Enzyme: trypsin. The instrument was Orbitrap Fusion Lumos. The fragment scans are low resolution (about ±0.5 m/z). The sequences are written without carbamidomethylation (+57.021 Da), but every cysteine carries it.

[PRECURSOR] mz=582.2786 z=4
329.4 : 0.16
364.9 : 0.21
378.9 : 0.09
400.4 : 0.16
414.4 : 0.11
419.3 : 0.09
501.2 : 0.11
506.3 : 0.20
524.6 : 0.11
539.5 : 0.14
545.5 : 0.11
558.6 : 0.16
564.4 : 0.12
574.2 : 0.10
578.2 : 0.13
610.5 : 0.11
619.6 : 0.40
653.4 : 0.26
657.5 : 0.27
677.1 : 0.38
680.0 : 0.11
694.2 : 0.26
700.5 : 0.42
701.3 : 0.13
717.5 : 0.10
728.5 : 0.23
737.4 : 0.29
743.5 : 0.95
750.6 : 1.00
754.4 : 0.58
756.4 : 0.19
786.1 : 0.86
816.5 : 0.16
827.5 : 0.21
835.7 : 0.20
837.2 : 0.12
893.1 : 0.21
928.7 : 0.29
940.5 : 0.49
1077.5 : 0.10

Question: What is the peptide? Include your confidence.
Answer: VKDKADVAFDCHWTFSGGSAK
ID confidence: confident

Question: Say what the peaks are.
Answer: y5 (419.3), y6 (506.3), y7 (653.4), y8 (754.4), y9 (940.5), y10 (1077.5), y10 2+ (539.5), y11 2+ (619.6), y12 2+ (677.1), y13 2+ (750.6), y14 2+ (786.1), y15 2+ (835.7), y16 2+ (893.1), y17 2+ (928.7), y19 3+ (700.5), y20 3+ (743.5), b6 (657.5), b6 2+ (329.4), b7 (756.4), b7 2+ (378.9), b8 (827.5), b8 2+ (414.4), b10 2+ (545.5), b12 2+ (694.2), a7 (728.5), prec-H2O 4+ (578.2)

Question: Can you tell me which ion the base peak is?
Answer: At m/z 750.6: y13 2+, corresponding to the last 13 residues (FDCHWTFSGGSAK), charge 2+.